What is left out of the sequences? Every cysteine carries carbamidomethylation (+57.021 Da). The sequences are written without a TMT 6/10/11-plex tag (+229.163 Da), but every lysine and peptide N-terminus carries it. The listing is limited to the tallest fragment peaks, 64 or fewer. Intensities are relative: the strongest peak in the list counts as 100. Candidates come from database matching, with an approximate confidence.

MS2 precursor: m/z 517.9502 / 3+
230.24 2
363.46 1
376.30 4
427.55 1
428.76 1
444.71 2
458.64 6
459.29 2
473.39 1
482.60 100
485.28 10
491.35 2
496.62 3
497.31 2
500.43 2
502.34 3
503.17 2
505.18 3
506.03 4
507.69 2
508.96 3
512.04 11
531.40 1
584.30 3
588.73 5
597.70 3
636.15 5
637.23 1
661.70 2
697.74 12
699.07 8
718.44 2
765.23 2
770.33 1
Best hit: RSQWEMEK (prob. 99%)
Elemental formula: C62[13C]8H112N16[15N]2O19S
Calculated mass: 1550.8281 Da
Precursor mass error: +0.4 ppm
Cleavages seen: 3 of 7
Protein match: E3 ubiquitin-protein ligase DZIP3 (Dzip3, Q7TPV2)
Order not shown by the fragments: R1-E5
Assigned peaks: y1 = 376.30 | y2 = 505.18 | y3 = 636.15 | b5^2+ = 458.64 | b7^2+ = 588.73 | p-H2O^3+ = 512.04 | y3 isotope = 637.23

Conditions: Species of origin: Mus musculus. Digestion of the proteins employed trypsin. How were the ions fragmented? By CID. The fragment scans are low resolution (about ±0.5 m/z).